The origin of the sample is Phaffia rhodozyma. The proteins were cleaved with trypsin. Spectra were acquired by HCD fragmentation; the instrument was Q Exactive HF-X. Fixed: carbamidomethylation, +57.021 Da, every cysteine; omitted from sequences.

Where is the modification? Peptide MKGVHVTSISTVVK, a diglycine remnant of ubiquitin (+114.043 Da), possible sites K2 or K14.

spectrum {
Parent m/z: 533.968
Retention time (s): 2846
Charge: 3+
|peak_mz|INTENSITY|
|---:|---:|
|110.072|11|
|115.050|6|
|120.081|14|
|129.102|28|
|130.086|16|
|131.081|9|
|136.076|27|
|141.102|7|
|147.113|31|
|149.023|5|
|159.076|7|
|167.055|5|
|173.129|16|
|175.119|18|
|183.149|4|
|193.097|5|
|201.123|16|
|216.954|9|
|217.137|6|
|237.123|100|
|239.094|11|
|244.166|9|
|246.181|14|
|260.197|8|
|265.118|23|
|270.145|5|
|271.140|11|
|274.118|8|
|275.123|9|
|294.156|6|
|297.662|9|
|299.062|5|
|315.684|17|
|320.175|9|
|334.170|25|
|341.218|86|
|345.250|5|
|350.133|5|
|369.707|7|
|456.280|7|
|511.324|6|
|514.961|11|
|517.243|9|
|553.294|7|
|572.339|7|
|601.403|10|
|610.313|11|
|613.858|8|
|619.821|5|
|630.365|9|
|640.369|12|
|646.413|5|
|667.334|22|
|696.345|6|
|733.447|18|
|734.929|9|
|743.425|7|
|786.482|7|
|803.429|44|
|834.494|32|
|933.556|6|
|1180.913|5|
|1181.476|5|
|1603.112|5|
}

Take y1 at 147.113, b5(2+) at 334.170 and y8 at 834.494: this evidence fits K2 and not K14. K2 is the modified position, so the peptide reads MK[GG]GVHVTSISTVVK.

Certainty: firm, 99%
Ions assigned: {"Imm-H": 110.072, "y1-H2O": 129.102, "y1-NH3": 130.086, "y1": 147.113, "y3(2+)": 173.129, "y2": 246.181, "internal GVH": 294.156, "b5(2+)": 334.170, "y3": 345.250, "y12(2+)": 613.858, "y6": 646.413, "b5": 667.334, "y7": 733.447, "y13(2+)": 734.929, "y8": 834.494, "y9": 933.556}